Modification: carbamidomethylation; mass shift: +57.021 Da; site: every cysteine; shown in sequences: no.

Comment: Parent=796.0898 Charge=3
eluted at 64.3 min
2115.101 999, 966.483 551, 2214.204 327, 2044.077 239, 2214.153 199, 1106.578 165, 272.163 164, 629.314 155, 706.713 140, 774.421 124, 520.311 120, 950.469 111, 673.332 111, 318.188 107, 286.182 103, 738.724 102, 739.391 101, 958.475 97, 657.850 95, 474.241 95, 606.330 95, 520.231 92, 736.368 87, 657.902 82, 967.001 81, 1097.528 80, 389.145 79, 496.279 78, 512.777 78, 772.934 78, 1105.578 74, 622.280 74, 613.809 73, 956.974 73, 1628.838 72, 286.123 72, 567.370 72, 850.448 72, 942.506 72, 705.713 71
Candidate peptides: {"TAVALDCILHQNYLNGLTNKK": "60%"}
Observed mass: 2385.248 Da
Fragment ions: {"2115.101": "y18", "2044.077": "y17", "2214.153": "y19", "272.163": "b3", "738.724": "y19 3+", "956.974": "y16-H2O 2+"}

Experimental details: Digestion protease: trypsin. The instrument used was Q Exactive.